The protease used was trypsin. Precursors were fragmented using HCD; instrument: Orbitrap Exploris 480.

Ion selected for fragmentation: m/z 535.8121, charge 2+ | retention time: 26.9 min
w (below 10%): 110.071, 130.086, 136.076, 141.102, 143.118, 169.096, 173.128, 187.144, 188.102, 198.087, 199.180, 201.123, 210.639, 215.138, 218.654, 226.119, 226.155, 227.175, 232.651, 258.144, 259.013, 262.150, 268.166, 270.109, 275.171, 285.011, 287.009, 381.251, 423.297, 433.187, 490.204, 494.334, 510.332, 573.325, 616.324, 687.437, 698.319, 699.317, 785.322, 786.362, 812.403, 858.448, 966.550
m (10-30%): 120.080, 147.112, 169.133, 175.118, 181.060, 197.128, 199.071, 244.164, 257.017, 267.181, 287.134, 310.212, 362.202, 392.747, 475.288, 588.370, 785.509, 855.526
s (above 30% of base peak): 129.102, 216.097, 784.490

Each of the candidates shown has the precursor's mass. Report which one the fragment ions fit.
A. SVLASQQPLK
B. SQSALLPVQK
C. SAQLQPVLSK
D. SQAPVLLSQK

D, peptide SQAPVLLSQK. Matched b and y ions by option: 1 for A, 4 for B, 4 for C and 11 for D.

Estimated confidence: 0.99
Fragment ions:
y1	147.112
y2	275.171
y3	362.202
y4	475.288
y5	588.370
y6	687.437
y7	784.490
y7++	392.747
y8	855.526
b2	216.097
b3	287.134
y1-H2O	129.102
y1-NH3	130.086
y2-NH3	258.144
y9-NH3	966.550
b2-H2O	198.087
b2-NH3	199.071
b3-NH3	270.109
a2	188.102
internal AP-CO	141.102
internal AP	169.096
internal PV-CO	169.133
internal LS-CO	173.128
internal PV	197.128
internal LL-CO	199.180
internal LS	201.123
internal LL	227.175
internal APV	268.166
internal PVL	310.212
internal APVL	381.251
internal PVLL	423.297